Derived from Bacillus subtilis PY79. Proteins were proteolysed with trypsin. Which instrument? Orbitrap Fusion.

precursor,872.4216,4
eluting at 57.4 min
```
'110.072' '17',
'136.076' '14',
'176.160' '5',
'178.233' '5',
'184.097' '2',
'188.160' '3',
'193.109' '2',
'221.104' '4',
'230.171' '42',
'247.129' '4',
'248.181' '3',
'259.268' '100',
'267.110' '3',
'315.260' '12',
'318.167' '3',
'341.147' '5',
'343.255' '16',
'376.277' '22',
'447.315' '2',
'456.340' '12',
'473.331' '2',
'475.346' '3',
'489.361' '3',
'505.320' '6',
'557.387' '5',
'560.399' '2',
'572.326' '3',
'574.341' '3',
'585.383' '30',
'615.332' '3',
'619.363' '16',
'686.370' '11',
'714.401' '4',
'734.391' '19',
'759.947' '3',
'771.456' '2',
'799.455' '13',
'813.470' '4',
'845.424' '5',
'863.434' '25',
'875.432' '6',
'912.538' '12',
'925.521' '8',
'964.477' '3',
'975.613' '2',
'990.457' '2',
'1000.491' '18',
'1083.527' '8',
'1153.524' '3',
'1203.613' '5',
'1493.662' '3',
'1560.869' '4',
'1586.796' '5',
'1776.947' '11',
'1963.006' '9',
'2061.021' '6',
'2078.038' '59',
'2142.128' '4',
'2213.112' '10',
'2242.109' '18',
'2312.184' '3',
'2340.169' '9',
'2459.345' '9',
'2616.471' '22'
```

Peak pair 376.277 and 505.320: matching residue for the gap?
The peaks are 129.043 apart, matching glutamate (E) with residue mass 129.043.

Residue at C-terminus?
Lysine (K)

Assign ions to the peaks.
110.072 is imm H, 136.076 is imm Y, 230.171 is tag ion, 267.110 is int. HE, 315.260 is a1+, 341.147 is int. PQD, 343.255 is b1+, 376.277 is y1+, 456.340 is b2+, 505.320 is y2+, 557.387 is a3+, 574.341 is int. DK[TMT6plex]T, 585.383 is b3+, 619.363 is y3+, 734.391 is y4+, 845.424 is y5-H2O+, 863.434 is y5+, 875.432 is b18+++, 925.521 is b6+, 1000.491 is y6+, 1083.527 is y7-CH4SO+, 1203.613 is b8+, 1560.869 is b9+, 1776.947 is b11+, 1963.006 is b13+, 2061.021 is b14-NH3+, 2078.038 is b14+, 2312.184 is a16+, 2340.169 is b16+

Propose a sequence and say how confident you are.
[TMT6plex]-IIEPQDYDK[TMT6plex]TDADDYVM[Oxidation]HEDNEK[TMT6plex]
Certainty: 99%